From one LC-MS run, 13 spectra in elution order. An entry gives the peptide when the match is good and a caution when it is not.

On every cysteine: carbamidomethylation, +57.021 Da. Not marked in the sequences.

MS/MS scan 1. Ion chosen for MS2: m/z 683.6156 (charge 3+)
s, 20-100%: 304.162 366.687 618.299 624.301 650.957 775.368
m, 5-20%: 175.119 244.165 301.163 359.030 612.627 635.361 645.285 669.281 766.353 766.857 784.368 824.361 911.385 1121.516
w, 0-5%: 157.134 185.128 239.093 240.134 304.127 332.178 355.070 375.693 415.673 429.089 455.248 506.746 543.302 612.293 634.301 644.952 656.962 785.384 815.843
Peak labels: y(1) = 175.119, b(3) = 301.163, y(2) = 304.162, b(6)-H3PO4 2+ = 332.178, b(7)-H3PO4 2+ = 415.673, parent-H3PO4 3+ = 650.957, y(5) = 669.281, b(13) 2+ = 815.843, b(14)-H3PO4 2+ = 824.361, y(7) = 911.385, y(9) = 1121.516
Rank 1: GSRHS[+79.9663]RS[+79.9663]PINQYSDER
Chance of being right: 80%
Other candidates: GS[+79.9663]RHSRS[+79.9663]PINQYSDER, probability 20%
Neutral mass: 2047.825 Da

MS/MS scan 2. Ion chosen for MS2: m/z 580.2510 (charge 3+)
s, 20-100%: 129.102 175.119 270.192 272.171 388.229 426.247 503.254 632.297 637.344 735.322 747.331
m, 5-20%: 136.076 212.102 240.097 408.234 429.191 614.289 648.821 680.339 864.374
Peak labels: y(1) = 175.119, internal-PN = 212.102, b(2) = 270.192, y(3) = 388.229, b(4)-H3PO4 = 426.247, y(7)-H2O 2+ = 429.191, y(4) = 503.254, y(5)-H2O = 614.289, y(5) = 632.297, b(6)-H3PO4 = 637.344, b(6) = 735.322, y(6) = 747.331, b(7) = 864.374
Rank 1: RLSS[+79.9663]PNEQDEDNVR
Chance of being right: 75%
Other candidates: RLS[+79.9663]SPNEQDEDNVR, probability 20%
Neutral mass: 1737.731 Da

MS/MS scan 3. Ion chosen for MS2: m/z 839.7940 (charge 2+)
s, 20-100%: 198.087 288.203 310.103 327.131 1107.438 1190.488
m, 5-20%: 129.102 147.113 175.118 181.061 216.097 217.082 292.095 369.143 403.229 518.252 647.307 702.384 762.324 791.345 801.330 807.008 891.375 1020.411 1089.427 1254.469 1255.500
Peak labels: y(1) = 175.118, b(2)-H3PO4 = 198.087, internal-SE = 217.082, y(2) = 288.203, b(3)-H3PO4 = 327.131, y(3) = 403.229, y(4) = 518.252, y(5) = 647.307, y(6) = 762.324, y(7) = 891.375, y(8) = 1020.411, y(9)-H2O = 1089.427, y(9) = 1107.438, y(10) = 1254.469
Rank 1: S[+79.9663]QEM[+15.9949]SEEDEDDLR
Chance of being right: 99%
Mods: phosphorylation on S1 and oxidation on M4 | Elemental formula: C60H96N17O35PS | Monoisotopic mass: 1677.5713 Da | Matched intensity: 67% | Bonds covered: 10 of 12 | Neutral mass: 1677.573 Da | Order taken from the database: S1-E3

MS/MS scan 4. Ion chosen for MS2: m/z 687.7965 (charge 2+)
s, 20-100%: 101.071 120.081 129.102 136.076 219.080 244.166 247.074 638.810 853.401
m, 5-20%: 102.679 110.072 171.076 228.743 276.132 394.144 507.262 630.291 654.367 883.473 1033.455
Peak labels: immonium Q = 101.071, immonium F = 120.081, y(1)-H2O = 129.102, a(2) = 219.080, y(2) = 244.166, b(2) = 247.074, internal-FQ = 276.132, b(3) = 394.144, y(10) 2+ = 630.291, parent-H3PO4 2+ = 638.810, y(6)-H3PO4 = 654.367, y(7) = 853.401, y(8)-H3PO4 = 883.473, b(9)-H3PO4 = 1033.455
Rank 1: DMFQTANRS[+79.9663]PK
Chance of being right: 98%
Mods: phosphorylation on S9 | Elemental formula: C54H88N17O21PS | Monoisotopic mass: 1373.5799 Da | Matched intensity: 84% | Bonds covered: 5 of 10 | Neutral mass: 1373.578 Da | Order taken from the database: T5-S9, P10-K11

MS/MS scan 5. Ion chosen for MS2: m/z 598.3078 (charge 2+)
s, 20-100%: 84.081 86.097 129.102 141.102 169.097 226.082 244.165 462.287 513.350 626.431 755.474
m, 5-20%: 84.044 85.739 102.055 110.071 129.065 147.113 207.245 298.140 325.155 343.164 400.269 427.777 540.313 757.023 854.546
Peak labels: immonium E-H2O = 84.044, immonium K-NH3 = 84.081, immonium L/I = 86.097, immonium E = 102.055, y(1)-H2O = 129.102, y(1) = 147.113, y(2) = 244.165, b(4)-H3PO4 = 343.164, y(3) = 400.269, y(7) 2+ = 427.777, y(8)-H3PO4 2+ = 462.287, y(4) = 513.350, y(5) = 626.431, y(6) = 755.474, y(7) = 854.546
Rank 1: SSS[+79.9663]VEIIRPK
Chance of being right: 80%
Other candidates: S[+79.9663]SSVEIIRPK, probability 10%; SS[+79.9663]SVEIIRPK, probability 5%
Neutral mass: 1194.601 Da

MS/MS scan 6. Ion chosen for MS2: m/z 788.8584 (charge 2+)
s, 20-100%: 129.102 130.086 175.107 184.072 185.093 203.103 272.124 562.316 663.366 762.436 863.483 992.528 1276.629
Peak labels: y(1)-H2O = 129.102, y(1)-NH3 = 130.086, a(2) = 175.107, b(2)-H2O = 185.093, b(2) = 203.103, b(3)-H3PO4 = 272.124, y(6) = 562.316, y(7) = 663.366, y(8) = 762.436, y(9) = 863.483, y(10) = 992.528, y(13)-H3PO4 = 1276.629
Rank 1: TTS[+79.9663]SQETVTSASGLK
Chance of being right: 75%
Other candidates: TTSS[+79.9663]QETVTSASGLK, probability 20%
Neutral mass: 1575.702 Da

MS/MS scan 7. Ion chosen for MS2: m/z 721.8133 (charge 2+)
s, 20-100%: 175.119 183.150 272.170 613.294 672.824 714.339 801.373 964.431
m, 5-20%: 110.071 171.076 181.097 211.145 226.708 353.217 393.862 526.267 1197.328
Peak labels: b(2)-H3PO4 = 171.076, y(1) = 175.119, internal-PI-CO = 183.150, internal-PI = 211.145, y(5) = 613.294, parent-H3PO4 2+ = 672.824, y(6) = 714.339, y(7) = 801.373, y(8) = 964.431
Rank 1: ST[+79.9663]PIYSTPPEDR
Chance of being right: 70%
Other candidates: S[+79.9663]TPIYSTPPEDR, probability 30%
Neutral mass: 1441.612 Da

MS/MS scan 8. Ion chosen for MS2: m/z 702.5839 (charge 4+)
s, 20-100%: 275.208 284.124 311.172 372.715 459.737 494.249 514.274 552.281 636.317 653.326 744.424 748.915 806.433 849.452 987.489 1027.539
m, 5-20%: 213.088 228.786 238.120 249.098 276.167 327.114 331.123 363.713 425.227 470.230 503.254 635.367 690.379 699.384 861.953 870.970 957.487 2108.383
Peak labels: internal-DP = 213.088, y(2) = 275.208, internal-PAD = 284.124, b(4)-H3PO4 = 311.172, internal-SQD = 331.123, y(6)-H2O 2+ = 363.713, y(6) 2+ = 372.715, y(9) 2+ = 514.274, y(12)-H2O 2+ = 690.379, y(12) 2+ = 699.384, y(6) = 744.424, y(13) 2+ = 748.915, y(14) 2+ = 806.433, y(15)-NH3 2+ = 861.953, y(17) 2+ = 957.487, y(9) = 1027.539
Rank 1: VAAS[+79.9663]PCLDSSQDVELKPADPEKDKK
Chance of being right: 90%
Mods: phosphorylation on S4 | Elemental formula: C115H192N31O46PS | Monoisotopic mass: 2806.3096 Da | Matched intensity: 58% | Bonds covered: 7 of 24 | Neutral mass: 2806.306 Da | Order taken from the database: V1-D8, S9-Q11, E14-K16, P17-D19, P20-D23

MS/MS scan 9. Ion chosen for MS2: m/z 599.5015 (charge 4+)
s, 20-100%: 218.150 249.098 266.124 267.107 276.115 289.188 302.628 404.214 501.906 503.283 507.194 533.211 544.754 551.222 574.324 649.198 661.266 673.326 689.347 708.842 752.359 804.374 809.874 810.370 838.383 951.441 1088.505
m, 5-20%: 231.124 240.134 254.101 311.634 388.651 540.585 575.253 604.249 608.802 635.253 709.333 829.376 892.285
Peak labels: y(2) = 218.150, b(2)-NH3 = 249.098, b(2) = 266.124, b(5)-H3PO4 2+ = 276.115, y(3) = 289.188, b(6)-H3PO4 2+ = 311.634, y(4) = 404.214, y(14) 3+ = 501.906, y(5) = 503.283, y(10) 2+ = 544.754, b(5)-H3PO4 = 551.222, y(6) = 574.324, y(11) 2+ = 608.802, b(5) = 649.198, y(12) 2+ = 673.326, y(7) = 689.347, y(13) 2+ = 708.842, y(14) 2+ = 752.359, y(8) = 804.374, y(15) 2+ = 809.874, y(15) 2+ M+1 = 810.370, y(16)-H2O 2+ = 829.376, y(16) 2+ = 838.383, b(8) = 892.285, y(9) = 951.441, y(10) = 1088.505
Rank 1: HQT[+79.9663]SDAGDSAEKHFDDAVDAAK
Chance of being right: 60%
Other candidates: HQTS[+79.9663]DAGDSAEKHFDDAVDAAK, probability 40%
Neutral mass: 2393.977 Da

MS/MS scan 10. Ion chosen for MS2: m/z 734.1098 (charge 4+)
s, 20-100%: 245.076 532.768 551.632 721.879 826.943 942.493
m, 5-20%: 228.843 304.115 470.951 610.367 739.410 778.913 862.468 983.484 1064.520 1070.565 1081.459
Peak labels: internal-ED = 245.076, y(15) 3+ = 551.632, b(6)-H3PO4 = 610.367, y(13) 2+ = 721.879, b(7)-H3PO4 = 739.410, y(15) 2+ = 826.943, y(16) 2+ = 862.468, y(9) = 942.493, b(9)-H3PO4 = 983.484, b(9) = 1081.459
Rank 1: SARLS[+79.9663]LEEDEAPIDEKKPLNTESGPK
Chance of being right: 50%
Other candidates: S[+79.9663]ARLSLEEDEAPIDEKKPLNTESGPK, probability 35%
Neutral mass: 2932.410 Da

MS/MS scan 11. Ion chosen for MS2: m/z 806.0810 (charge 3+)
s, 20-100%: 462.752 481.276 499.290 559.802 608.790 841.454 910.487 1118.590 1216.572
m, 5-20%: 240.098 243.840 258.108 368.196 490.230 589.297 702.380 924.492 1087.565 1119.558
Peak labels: b(2)-H2O = 240.098, b(2) = 258.108, b(3)-H2O = 368.196, y(8)-H3PO4 2+ = 462.752, b(4)-H2O = 481.276, internal-PTYQ = 490.230, b(4) = 499.290, y(10)-H3PO4 2+ = 559.802, internal-PTYQV = 589.297, y(10) 2+ = 608.790, internal-PTYQVI = 702.380, y(7) = 841.454, y(16)-H3PO4 2+ = 910.487, y(8)-H3PO4 = 924.492, y(10)-H3PO4 = 1118.590, y(10) = 1216.572
Rank 1: EQKLPTYQVIPPT[+79.9663]PEKNTPR
Chance of being right: 90%
Mods: phosphorylation on T13 | Elemental formula: C105H171N28O35P | Monoisotopic mass: 2415.2199 Da | Matched intensity: 92% | Bonds covered: 4 of 19 | Neutral mass: 2415.221 Da | Order taken from the database: E1-Q2, K3-L4, P5-I10, P11-T13, P14-R20

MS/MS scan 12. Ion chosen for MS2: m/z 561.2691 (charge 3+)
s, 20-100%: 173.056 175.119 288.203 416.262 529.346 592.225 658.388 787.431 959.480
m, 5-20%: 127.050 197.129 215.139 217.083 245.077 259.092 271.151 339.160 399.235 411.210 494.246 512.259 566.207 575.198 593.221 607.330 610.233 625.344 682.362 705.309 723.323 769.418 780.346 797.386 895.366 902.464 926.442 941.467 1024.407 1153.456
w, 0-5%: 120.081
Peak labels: internal-GD = 173.056, y(1) = 175.119, internal-TL-H2O = 197.129, internal-TL = 215.139, internal-DE-CO = 217.083, internal-DE = 245.077, internal-EE = 259.092, b(2) = 271.151, y(2) = 288.203, y(3)-NH3 = 399.235, b(4)-H3PO4 = 411.210, y(3) = 416.262, b(5)-H3PO4 = 512.259, y(4) = 529.346, b(5)-H2O = 592.225, b(5) = 610.233, b(6)-H3PO4 = 625.344, y(5) = 658.388, b(7)-H3PO4 = 682.362, b(6)-H2O = 705.309, b(6) = 723.323, y(6)-H2O = 769.418, b(7) = 780.346, y(6) = 787.431, b(8)-H3PO4 = 797.386, b(8) = 895.366, y(7) = 902.464, b(9)-H3PO4 = 926.442, y(8)-H2O = 941.467, y(8) = 959.480, b(9) = 1024.407, b(10) = 1153.456
Rank 1: NRS[+79.9663]ATLGDEEIQLR
Chance of being right: 99%
Mods: phosphorylation on S3 | Elemental formula: C65H113N22O28P | Monoisotopic mass: 1680.7832 Da | Matched intensity: 92% | Bonds covered: 10 of 13 | Neutral mass: 1680.785 Da | Order taken from the database: N1-R2, S3-T5

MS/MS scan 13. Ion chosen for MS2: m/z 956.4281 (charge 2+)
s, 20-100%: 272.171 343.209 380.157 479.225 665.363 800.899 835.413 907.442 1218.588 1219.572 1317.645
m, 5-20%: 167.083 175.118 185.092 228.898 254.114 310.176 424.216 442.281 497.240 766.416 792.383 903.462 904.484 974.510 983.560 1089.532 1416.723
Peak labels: internal-PS-H2O = 167.083, internal-PS = 185.092, y(2) = 310.176, y(3) = 424.216, b(6)-H3PO4 = 497.240, y(5) = 665.363, y(6) = 766.416, y(14)-NH3 2+ = 792.383, y(14) 2+ = 800.899, y(15)-H3PO4 2+ = 835.413, y(7) = 903.462, parent-H3PO4 2+ = 907.442, y(8) = 974.510, y(9) = 1089.532, y(10) = 1218.588, y(11) = 1317.645, y(12) = 1416.723
Rank 1: SGS[+79.9663]PSVVEDAHTLQNYK
Chance of being right: 90%
Other candidates: S[+79.9663]GSPSVVEDAHTLQNYK, probability 5%
Mods: phosphorylation on S3 | Elemental formula: C78H123N22O32P | Monoisotopic mass: 1910.8411 Da | Matched intensity: 63% | Bonds covered: 11 of 16 | Neutral mass: 1910.842 Da | Order taken from the database: S1-S3, P4-S5, L13-Q14, Y16-K17

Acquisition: Species of origin: Caenorhabditis elegans. The study asks how C. elegans encodes a learned salt concentration, and seeks neuronal targets of the kinase PKC-1. Neuron-specific proteins were biotinylated by pan-neuronal TurboID and enriched with streptavidin. Total and phosphopeptide profiles were then compared between pkc-1 loss-of-function mutants and worms expressing gain-of-function pkc-1 pan-neuronally, in triplicate. Conditions of this sample: material: whole animals, neuronal proteins labelled by TurboID; genotype: pan-neuronal pkc-1(A160E) gain of function; pan-neuronal TurboID; time: young adult; extract: streptavidin-enriched proteins, phosphopeptides. The protease here was trypsin. Spectra from Q Exactive HF, fragmentation method HCD.